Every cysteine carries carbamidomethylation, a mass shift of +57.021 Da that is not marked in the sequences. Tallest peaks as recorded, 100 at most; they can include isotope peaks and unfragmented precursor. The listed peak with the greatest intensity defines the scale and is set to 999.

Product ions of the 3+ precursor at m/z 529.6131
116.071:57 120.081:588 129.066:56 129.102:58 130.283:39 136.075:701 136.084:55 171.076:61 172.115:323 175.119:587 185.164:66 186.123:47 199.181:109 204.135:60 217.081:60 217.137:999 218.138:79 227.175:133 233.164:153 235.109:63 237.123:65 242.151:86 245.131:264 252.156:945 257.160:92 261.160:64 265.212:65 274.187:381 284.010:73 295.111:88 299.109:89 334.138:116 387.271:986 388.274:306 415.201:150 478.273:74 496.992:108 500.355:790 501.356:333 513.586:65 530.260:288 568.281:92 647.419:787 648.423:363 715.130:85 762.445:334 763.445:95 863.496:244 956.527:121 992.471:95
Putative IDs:
* MLSTYQTDFILVR - 99%
Modified residues: none | Error: +0.0 ppm | Backbone bonds with an ion: 8 of 12
Assignments: 175.119 is y1 | 274.187 is y2 | 387.271 is y3 | 500.355 is y4 | 647.419 is y5 | 762.445 is y6 | 863.496 is y7 | 245.131 is b2 | 257.160 is y2-17 | 415.201 is b4-18 | 217.137 is a2 | 199.181 is internal IL-28 | 217.081 is internal TD | 227.175 is internal IL | 233.164 is internal FI-28 | 261.160 is internal FI | 120.081 is Imm-F | 136.075 is Imm-Y | 218.138 is a2 isotope | 388.274 is y3 isotope | 501.356 is y4 isotope | 648.423 is y5 isotope | 763.445 is y6 isotope

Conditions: The sample was obtained from Homo sapiens. How were the ions fragmented? By HCD.